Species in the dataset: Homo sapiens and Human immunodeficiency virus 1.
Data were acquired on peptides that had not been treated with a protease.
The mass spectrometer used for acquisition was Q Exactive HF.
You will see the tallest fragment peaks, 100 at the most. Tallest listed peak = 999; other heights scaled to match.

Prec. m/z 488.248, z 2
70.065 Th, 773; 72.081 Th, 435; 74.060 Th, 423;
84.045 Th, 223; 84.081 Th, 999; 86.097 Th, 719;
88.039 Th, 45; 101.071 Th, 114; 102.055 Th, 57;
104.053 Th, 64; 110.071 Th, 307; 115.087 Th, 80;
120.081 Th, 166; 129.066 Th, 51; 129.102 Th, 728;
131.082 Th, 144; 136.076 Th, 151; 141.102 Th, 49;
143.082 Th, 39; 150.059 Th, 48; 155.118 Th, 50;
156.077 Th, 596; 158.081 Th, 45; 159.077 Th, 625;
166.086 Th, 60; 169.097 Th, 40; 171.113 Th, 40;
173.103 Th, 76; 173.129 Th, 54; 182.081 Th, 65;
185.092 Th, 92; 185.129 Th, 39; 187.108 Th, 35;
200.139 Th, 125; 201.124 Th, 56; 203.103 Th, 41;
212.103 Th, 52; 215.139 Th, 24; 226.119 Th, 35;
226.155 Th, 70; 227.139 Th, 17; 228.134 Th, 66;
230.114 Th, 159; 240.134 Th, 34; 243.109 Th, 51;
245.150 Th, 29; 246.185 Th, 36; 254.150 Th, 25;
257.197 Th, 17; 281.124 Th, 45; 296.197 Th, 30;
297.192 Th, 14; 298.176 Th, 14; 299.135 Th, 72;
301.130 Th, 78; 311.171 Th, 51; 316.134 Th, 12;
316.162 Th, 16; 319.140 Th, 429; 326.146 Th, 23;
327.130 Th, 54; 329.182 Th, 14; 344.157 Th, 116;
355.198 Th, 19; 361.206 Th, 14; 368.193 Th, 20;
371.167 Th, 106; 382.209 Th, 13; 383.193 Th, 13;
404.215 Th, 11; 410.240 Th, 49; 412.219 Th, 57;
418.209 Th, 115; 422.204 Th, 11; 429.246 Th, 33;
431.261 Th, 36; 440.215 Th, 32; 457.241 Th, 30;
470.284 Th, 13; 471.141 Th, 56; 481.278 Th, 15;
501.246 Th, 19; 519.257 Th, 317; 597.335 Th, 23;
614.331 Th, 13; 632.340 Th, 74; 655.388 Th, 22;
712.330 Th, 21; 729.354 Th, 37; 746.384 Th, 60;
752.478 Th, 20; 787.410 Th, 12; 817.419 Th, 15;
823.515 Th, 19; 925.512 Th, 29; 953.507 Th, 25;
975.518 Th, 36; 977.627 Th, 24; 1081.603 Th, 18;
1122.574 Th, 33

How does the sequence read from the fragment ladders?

With a charge of 2+, the precursor at m/z 488.248 amounts to 974.481 Da as a neutral molecule.

y ladder from the C-terminus, baseline water + proton = 19.018:
y1 156.077: +137.059 = H
y2 319.140: +163.063 = Y
y3 418.209: +99.069 = V
y4 519.257: +101.048 = T
y5 632.340: +113.083 = L/I
y6 746.384: +114.044 = N
y7 817.419: +71.035 = A
From the final y ion to the whole peptide (MH+): 158.07 = a gap consistent with A + S, or G + T

The b series goes from the N-terminus, and its starting value is a proton (1.007):
b2 159.077: +158.070 = a gap consistent with A + S, or G + T
b3 230.114: +71.037 = A
b4 344.157: +114.043 = N
b5 457.241: +113.084 = L/I

That gives [158.070]ANLTVYH; these steps do not settle the rest. Leu and Ile weigh the same, so both are written L.

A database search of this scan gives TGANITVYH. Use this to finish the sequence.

TG accounts for the 158.070 gap (calc. 158.069).
Total: 974.482 Da calculated, 974.481 Da from the precursor.

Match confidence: firm
Ion assignments: 156.077 y1, 319.140 y2, 418.209 y3, 519.257 y4, 632.340 y5, 746.384 y6, 817.419 y7, 159.077 b2, 230.114 b3, 344.157 b4, 457.241 b5, 301.130 y2-H2O, 501.246 y4-H2O, 614.331 y5-H2O, 729.354 y6-NH3, 212.103 b3-H2O, 326.146 b4-H2O, 327.130 b4-NH3, 440.215 b5-NH3, 74.060 a1, 131.082 a2, 316.162 a4, 429.246 a5, 101.071 GA-CO internal, 129.066 GA internal, 173.129 TV-CO internal, 200.139 NI-CO internal, 201.124 TV internal, 215.139 IT internal, 228.134 NI internal, 243.109 GAN internal, 311.171 NIT-H2O internal, 329.182 NIT internal, 72.081 Imm-V, 86.097 Imm-L/I, 110.071 Imm-H, 136.076 Imm-Y